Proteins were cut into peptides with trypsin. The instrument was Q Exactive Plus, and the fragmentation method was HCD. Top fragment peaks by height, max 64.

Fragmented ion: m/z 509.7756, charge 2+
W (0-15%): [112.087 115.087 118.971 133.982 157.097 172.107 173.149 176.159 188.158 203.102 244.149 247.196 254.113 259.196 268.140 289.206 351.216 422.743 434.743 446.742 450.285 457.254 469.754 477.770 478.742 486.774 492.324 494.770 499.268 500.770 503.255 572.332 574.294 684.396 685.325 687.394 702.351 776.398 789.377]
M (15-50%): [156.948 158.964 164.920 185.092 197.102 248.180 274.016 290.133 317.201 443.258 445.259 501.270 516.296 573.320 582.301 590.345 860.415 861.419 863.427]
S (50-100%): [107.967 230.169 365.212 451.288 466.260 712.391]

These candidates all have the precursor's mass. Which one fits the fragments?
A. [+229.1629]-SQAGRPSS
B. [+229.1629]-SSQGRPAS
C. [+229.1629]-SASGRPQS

A; [+229.1629]-SQAGRPSS.

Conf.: 0.98
Annotation: intact tag = 230.169; b5^2 = 365.212; b5-NH3 = 712.391; y3 = 290.133; b2 = 445.259; b1 = 317.201; b3 = 516.296; b4 = 573.320; Imm-R-NH3 = 112.087; parent-H2O^2 = 500.770; a1 = 289.206; b7^2 = 457.254; y7 = 702.351; y6 = 574.294; y5 = 503.255; y7-NH3 = 685.325; b3-NH3 = 499.268